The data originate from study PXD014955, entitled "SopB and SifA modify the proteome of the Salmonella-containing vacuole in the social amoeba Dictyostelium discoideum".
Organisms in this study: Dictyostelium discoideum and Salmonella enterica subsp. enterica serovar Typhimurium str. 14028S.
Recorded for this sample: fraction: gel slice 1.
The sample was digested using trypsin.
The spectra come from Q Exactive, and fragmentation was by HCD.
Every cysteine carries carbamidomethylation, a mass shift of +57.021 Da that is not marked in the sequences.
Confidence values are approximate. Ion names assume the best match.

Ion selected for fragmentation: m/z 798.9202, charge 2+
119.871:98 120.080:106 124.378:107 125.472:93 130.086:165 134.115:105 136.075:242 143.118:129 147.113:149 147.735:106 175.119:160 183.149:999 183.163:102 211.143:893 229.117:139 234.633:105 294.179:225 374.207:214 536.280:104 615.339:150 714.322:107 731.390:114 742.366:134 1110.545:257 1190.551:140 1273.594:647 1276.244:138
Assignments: 120.080: imm. F; 130.086: y1-NH3; 136.075: imm. Y; 147.113: y1; 183.149: a2; 211.143: b2; 229.117: int DI; 294.179: y2; 374.207: int PIY; 742.366: y12²⁺; 1110.545: y9; 1190.551: b10; 1273.594: y10
Peptide: IPIYTQEMVDIFK
ID confidence: very high, 99%
PTMs: none
Mass error: -0.7 ppm
Bond coverage: 7 of 12
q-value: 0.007
Protein: Myosin-2 heavy chain (mhcA, P08799)
Position in protein: 132-144
Protein's organism: Dictyostelium discoideum
Observed mass: 1595.826 Da
Residues whose order the peaks leave open: T5-D10